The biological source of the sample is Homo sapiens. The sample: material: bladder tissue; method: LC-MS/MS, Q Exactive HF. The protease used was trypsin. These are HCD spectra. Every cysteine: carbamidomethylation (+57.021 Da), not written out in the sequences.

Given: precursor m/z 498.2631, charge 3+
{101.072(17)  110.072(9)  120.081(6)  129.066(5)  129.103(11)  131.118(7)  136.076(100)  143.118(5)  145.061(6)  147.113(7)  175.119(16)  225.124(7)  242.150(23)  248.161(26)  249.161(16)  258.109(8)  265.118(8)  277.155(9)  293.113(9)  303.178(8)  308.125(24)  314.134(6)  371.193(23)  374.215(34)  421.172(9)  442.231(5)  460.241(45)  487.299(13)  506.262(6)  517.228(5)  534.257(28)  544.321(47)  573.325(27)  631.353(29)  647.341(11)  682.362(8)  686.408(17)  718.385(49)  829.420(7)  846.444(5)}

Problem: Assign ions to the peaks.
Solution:
mz,ion
175.119,y1 +R
303.178,y2 +Q
374.215,y3 +A
487.299,y4 +L
544.321,y5 +G
631.353,y6 +S
718.385,y7 +S
846.444,y8 +Q
242.150,b2 +IQ
371.193,b3 +E
534.257,b4 +Y
647.341,b5 +L
829.420,y8-NH3
225.124,b2-NH3
517.228,b4-NH3
506.262,a4
145.061,internal-SG
249.161,internal-YL-CO
258.109,internal-QE
265.118,internal-EY-CO
277.155,internal-YL
293.113,internal-EY
421.172,internal-QEY
101.072,Imm-Q
136.076,Imm-Y

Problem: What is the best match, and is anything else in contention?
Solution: IQEYLQSSGLAQR
P(correct): 99%

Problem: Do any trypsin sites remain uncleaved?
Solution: No missed sites.